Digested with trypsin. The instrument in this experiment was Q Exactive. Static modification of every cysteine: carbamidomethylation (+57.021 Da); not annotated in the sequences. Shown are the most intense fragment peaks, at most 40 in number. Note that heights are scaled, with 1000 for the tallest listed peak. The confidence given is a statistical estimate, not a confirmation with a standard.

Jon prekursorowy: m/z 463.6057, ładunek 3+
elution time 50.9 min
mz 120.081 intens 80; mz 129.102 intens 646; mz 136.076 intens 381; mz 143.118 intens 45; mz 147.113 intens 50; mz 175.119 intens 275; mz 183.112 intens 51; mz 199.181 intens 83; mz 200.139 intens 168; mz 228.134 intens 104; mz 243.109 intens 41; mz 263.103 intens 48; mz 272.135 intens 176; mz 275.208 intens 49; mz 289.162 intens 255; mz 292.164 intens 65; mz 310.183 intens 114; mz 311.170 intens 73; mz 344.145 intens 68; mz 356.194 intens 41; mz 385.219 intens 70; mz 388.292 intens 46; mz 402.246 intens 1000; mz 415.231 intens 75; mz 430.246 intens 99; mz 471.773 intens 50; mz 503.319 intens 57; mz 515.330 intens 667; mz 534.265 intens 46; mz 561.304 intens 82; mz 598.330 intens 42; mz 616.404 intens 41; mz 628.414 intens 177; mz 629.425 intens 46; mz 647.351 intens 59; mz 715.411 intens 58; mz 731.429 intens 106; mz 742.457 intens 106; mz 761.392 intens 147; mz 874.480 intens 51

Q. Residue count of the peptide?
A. Residues: 12.

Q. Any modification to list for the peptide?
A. None to report.

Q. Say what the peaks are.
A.
mz,ion
175.119,y(1)
289.162,y(2)
402.246,y(3)
515.330,y(4)
628.414,y(5)
742.457,y(6)
292.164,b(2)
534.265,b(5)
647.351,b(6)
761.392,b(7)
874.480,b(8)
272.135,y(2)-NH3
385.219,y(3)-NH3
228.134,int IN
243.109,int QGG
356.194,int QGGI
136.076,imm. Y

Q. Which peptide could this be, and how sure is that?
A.
  YKQGGINLLINR, 98%
Likely co-fragmented peptide: AKFDVVDLDLKK (3+, m/z 464.27): y(1) 147.113, b(2) 200.139, y(2) 275.208, y(3) 388.292, y(4) 503.319, b(5) 561.304, y(5) 616.404, y(6) 731.429